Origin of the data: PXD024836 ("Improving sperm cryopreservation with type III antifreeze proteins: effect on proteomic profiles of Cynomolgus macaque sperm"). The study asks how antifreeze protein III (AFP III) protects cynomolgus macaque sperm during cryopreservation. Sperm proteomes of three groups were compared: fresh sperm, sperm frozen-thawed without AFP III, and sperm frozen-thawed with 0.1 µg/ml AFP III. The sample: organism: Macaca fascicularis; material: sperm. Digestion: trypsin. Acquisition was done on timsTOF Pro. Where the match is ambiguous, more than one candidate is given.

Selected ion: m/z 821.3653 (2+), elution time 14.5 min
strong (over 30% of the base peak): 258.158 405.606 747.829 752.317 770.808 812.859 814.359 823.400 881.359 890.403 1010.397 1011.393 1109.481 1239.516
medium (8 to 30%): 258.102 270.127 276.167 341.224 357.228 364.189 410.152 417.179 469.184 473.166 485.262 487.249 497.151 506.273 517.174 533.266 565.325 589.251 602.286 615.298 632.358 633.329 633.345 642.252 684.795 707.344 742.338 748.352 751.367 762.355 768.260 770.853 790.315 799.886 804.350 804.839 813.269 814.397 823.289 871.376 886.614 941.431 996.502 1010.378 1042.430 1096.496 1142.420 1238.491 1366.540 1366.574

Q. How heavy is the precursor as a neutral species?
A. 1640.716 Da, found by subtracting 1.00728 from the m/z and multiplying the difference by 2.

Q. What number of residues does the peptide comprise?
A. 13 residues.

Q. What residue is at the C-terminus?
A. R, that is, arginine.

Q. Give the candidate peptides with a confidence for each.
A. FKQEVEEMEESTR
Confidence: 0.99
Other possibilities: none

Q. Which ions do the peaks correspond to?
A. b2-H2O at 258.158, b2 at 276.167, b4 at 533.266, b5-NH3 at 615.298, y12²⁺ at 747.829, y6 at 752.317, precursor-NH3²⁺ at 812.859, y7 at 881.359, b7 at 890.403, y8 at 1010.397, y9 at 1109.481, y10 at 1238.491, b11 at 1366.574

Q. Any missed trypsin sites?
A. 1, after K2.

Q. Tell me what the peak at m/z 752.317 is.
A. The ion y6 gives the peak at m/z 752.317; it corresponds to the last 6 residues (MEESTR), charge 1+.

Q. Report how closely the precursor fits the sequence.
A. The deviation from the calculated m/z of 821.3749 is -11.7 ppm.